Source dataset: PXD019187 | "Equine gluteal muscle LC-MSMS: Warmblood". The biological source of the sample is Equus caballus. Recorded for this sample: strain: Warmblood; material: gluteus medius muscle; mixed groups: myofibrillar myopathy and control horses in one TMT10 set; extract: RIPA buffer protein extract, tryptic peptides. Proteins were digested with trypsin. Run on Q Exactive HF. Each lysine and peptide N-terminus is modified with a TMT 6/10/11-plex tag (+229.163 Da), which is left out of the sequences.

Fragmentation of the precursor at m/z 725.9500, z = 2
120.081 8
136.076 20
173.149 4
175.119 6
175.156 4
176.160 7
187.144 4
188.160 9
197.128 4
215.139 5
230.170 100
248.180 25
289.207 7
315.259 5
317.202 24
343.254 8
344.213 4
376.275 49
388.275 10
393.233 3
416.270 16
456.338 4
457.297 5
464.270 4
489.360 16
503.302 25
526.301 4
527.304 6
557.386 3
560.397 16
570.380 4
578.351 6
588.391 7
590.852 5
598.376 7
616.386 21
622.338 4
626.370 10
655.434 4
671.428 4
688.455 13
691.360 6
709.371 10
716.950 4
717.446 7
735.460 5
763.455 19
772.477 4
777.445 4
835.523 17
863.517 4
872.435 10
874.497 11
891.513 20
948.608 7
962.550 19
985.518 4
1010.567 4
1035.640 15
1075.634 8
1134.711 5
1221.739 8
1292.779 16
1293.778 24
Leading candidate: SVSLFQALK
Confidence in the match: high
Calculated monoisotopic mass: 1449.8961 Da
Matched intensity: 63%
Cleavages seen: 8 of 8
From protein: Plectin (PLEC, A0A9L0RSR0)
Residues: 3343-3351
Organism: Equus caballus
Stretches of unproven order: none
Assignments:
120.081  immonium F
230.170  tag ion
289.207  a1
317.202  b1
376.275  y1
388.275  a2
416.270  b2
489.360  y2
503.302  b3
560.397  y3
588.391  a4
598.376  b4-H2O
616.386  b4
671.428  y4-NH3
688.455  y4
716.950  precursor-H2O 2+
717.446  precursor-NH3 2+
735.460  a5
763.455  b5
835.523  y5
863.517  a6
891.513  b6
948.608  y6
962.550  b7
1035.640  y7
1075.634  b8
1134.711  y8